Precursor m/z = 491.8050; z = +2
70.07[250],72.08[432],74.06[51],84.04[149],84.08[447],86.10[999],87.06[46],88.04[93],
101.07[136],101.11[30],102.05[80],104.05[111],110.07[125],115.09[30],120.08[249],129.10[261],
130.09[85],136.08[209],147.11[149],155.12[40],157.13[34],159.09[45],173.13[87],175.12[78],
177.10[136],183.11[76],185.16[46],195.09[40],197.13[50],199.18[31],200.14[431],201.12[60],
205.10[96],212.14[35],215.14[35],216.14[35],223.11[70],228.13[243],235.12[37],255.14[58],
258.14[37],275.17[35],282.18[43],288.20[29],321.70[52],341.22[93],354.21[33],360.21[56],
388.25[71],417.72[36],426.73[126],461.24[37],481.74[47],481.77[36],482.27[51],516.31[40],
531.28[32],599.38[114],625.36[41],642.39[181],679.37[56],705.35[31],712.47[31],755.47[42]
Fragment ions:
y1	147.11
y5	642.39
y5²⁺	321.70
y6	755.47
b2	228.13
b3	341.22
y1-H2O	129.10
y1-NH3	130.09
y5-NH3	625.36
a2	200.14
imm. P	70.07
imm. E-H2O	84.04
imm. K-NH3	84.08
imm. L/I	86.10
imm. N	87.06
imm. K	101.11
imm. E	102.05
Proposed peptides:
1. LNIPERIK (probable)
Mods: none; Chemical formula: C44H79N13O12; Calculated monoisotopic mass: 981.5971 Da; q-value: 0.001; Source protein: OXA1L mitochondrial inner membrane protein (OXA1L, A0A671UZF3); Protein positions: 403-410; Organism: Sparus aurata; Precursor neutral mass: 981.595 Da; Order not shown by the fragments: L1-N2, P4-I7

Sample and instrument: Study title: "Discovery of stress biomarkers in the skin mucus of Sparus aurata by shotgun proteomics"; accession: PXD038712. The origin of the sample is Sparus aurata. Digestion of the proteins employed trypsin. Spectrometer: Q Exactive.